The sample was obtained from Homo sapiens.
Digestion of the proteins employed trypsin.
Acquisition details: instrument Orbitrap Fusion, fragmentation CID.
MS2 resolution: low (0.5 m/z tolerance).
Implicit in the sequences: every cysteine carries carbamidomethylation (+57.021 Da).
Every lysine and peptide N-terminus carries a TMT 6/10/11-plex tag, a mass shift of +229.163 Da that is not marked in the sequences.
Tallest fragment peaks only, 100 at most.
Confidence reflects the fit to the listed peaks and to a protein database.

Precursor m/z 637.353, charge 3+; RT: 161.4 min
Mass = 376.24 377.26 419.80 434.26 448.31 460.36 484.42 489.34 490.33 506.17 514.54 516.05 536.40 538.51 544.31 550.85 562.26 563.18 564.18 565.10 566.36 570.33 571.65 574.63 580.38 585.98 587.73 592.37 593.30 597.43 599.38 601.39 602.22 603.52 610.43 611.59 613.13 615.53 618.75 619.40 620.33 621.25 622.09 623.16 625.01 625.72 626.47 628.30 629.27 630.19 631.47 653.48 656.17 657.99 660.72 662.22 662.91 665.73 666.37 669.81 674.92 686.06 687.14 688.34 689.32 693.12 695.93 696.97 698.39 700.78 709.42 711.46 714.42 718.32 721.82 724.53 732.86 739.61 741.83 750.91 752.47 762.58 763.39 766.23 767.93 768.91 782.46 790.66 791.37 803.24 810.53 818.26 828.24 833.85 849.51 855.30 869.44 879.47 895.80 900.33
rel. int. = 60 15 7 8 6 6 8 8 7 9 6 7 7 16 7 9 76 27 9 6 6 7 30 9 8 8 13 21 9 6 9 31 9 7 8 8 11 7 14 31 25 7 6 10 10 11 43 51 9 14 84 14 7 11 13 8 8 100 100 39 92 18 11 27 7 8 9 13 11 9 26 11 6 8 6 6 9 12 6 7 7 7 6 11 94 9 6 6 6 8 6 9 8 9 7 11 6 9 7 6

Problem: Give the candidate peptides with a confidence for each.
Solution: TPFLPADETFWK (confident, 99%)

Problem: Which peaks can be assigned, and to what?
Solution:
376.24  y1
377.26  y1 isotope
550.85  b8^2+
562.26  y2
601.39  b9^2+
631.47  prec-H2O^3+
674.92  b10^2+
688.34  b4
689.32  b4 isotope
709.42  y3
767.93  b11^2+
810.53  y4

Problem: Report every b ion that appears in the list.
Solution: b4, b8, b9, b10 and b11.

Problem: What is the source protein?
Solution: C-C chemokine receptor-like 2 (CCRL2, O00421), residues 186 to 197.